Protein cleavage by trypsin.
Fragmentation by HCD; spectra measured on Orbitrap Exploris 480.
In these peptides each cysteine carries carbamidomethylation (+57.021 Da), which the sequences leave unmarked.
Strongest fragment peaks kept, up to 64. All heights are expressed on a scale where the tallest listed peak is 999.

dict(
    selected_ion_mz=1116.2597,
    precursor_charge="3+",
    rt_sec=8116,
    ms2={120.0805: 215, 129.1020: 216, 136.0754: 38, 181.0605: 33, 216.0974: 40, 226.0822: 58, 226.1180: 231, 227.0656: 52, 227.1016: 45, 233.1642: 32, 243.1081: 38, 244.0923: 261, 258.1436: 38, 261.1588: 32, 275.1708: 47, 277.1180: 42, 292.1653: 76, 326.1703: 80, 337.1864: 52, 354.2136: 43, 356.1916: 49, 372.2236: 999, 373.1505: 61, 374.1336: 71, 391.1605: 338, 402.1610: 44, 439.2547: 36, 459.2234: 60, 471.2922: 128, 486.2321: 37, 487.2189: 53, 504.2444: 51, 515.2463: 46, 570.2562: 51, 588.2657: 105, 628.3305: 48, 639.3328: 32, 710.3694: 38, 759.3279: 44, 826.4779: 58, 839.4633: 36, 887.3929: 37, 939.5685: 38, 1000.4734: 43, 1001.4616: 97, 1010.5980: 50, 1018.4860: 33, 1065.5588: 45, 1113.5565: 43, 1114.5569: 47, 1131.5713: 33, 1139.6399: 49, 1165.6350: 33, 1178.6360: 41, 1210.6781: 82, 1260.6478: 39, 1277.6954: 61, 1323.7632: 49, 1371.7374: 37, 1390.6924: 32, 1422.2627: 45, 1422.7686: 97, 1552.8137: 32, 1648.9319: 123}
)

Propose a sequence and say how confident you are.
QDFLTGDQLLFEYKPEVIAEALNQLVPQK (0.99)

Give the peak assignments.
120.0805 -> imm(F); 129.1020 -> y(1)-H2O; 136.0754 -> imm(Y); 216.0974 -> a(2); 226.0822 -> b(2)-H2O; 226.1180 -> internal PQ; 227.0656 -> b(2)-NH3; 227.1016 -> internal PE; 233.1642 -> internal FL-CO; 243.1081 -> internal NQ; 244.0923 -> b(2); 258.1436 -> y(2)-NH3; 261.1588 -> internal FL; 275.1708 -> y(2); 277.1180 -> internal FE; 292.1653 -> internal YK; 326.1703 -> internal PEV; 354.2136 -> y(3)-H2O; 356.1916 -> internal LNQ; 372.2236 -> y(3); 373.1505 -> b(3)-H2O; 374.1336 -> b(3)-NH3; 391.1605 -> b(3); 402.1610 -> internal TGDQ; 439.2547 -> internal PEVI; 471.2922 -> y(4); 486.2321 -> b(4)-H2O; 487.2189 -> b(4)-NH3; 504.2444 -> b(4); 588.2657 -> b(5)-NH3; 639.3328 -> internal PEVIAE; 759.3279 -> b(7)-H2O; 826.4779 -> y(7); 887.3929 -> b(8)-H2O; 939.5685 -> y(8); 1000.4734 -> b(9)-H2O; 1001.4616 -> b(9)-NH3; 1010.5980 -> y(9); 1018.4860 -> b(9); 1113.5565 -> b(10)-H2O; 1114.5569 -> b(10)-H2O 13C; 1131.5713 -> b(10); 1139.6399 -> y(10); 1210.6781 -> y(11); 1323.7632 -> y(12); 1371.7374 -> y(24)(2+); 1422.2627 -> y(25)(2+); 1422.7686 -> y(25)(2+) 13C; 1648.9319 -> y(15)

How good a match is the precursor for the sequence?
The computed m/z is 1116.2572; the error is therefore +2.3 ppm.

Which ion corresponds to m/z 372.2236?
At m/z 372.2236: y(3), corresponding to the last 3 residues (PQK), charge 1+.

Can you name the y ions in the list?
y2, y3, y4, y7, y8, y9, y10, y11, y12, y15, y24 and y25.